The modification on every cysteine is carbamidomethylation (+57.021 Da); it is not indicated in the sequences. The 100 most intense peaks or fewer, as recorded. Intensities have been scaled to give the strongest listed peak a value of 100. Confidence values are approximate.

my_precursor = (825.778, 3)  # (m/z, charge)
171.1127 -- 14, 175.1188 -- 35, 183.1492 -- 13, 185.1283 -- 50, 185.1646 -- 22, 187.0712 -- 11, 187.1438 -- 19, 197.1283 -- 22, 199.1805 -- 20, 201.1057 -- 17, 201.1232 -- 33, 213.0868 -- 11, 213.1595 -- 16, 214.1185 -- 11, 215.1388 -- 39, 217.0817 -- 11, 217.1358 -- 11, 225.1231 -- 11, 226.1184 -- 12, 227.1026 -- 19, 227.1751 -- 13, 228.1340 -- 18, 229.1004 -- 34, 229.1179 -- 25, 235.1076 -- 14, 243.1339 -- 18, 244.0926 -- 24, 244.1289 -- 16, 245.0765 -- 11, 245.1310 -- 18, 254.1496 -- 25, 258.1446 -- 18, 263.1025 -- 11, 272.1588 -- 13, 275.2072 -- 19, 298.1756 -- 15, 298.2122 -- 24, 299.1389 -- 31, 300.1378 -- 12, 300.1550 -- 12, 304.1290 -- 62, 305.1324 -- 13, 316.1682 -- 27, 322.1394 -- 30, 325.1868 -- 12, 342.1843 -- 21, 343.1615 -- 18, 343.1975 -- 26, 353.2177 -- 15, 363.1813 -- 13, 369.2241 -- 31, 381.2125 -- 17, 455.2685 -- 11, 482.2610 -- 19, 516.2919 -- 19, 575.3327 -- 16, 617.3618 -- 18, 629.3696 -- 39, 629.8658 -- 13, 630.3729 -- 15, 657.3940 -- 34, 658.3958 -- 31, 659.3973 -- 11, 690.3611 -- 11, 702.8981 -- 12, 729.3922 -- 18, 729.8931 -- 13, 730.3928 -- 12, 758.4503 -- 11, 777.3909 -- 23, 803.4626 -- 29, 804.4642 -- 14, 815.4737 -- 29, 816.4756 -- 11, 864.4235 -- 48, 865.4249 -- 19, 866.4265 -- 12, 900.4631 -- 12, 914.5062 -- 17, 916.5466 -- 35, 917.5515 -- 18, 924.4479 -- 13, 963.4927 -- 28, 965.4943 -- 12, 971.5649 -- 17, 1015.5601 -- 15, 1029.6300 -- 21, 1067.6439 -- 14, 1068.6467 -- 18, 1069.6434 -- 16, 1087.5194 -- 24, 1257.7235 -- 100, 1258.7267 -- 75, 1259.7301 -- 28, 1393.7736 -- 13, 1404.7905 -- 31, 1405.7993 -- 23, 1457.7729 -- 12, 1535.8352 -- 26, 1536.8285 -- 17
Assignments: y2 275.2072 | y5 617.3618 | y7 803.4626 | y8 916.5466 | y9 1029.6300 | y11 1257.7235 | y11^2 629.3696 | y12 1404.7905 | y12^2 702.8981 | y13 1535.8352 | b3 322.1394 | b3-H2O 304.1290 | int GTI-H2O 254.1496 | int GTI 272.1588 | int IAI 298.2122 | int AIM 316.1682 | int PMI 342.1843 | int VNE 343.1615 | int GTIA 343.1975 | int PMII 455.2685 | b3-H2O+i 305.1324 | y11^2+i 629.8658 | y11^2+2i 630.3729 | y7+i 804.4642 | y8+i 917.5515 | y11+i 1258.7267 | y11+2i 1259.7301 | y12+i 1405.7993 | y13+i 1536.8285
First choice: ASYYGTIAIMFPMIISVNEVKK
Estimated confidence: 0.90
Modifications: none
Chemical formula: C115H183N25O31S2
Calculated mass: 2474.2953 Da
Observed mass: 2474.312 Da
Order taken from the database: A1-Y3, Y4-I9, P12-M13, S16-V17, N18-V20

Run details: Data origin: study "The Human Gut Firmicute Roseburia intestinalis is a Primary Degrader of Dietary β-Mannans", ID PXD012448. The specimen is from Roseburia intestinalis L1-82. Sample conditions: strain: L1-82; genome: PRJNA30005; medium: YCFA with 0.5% glucose; time: mid-exponential phase. The proteins underwent trypsin digestion. How were the spectra acquired? On Q Exactive, using HCD.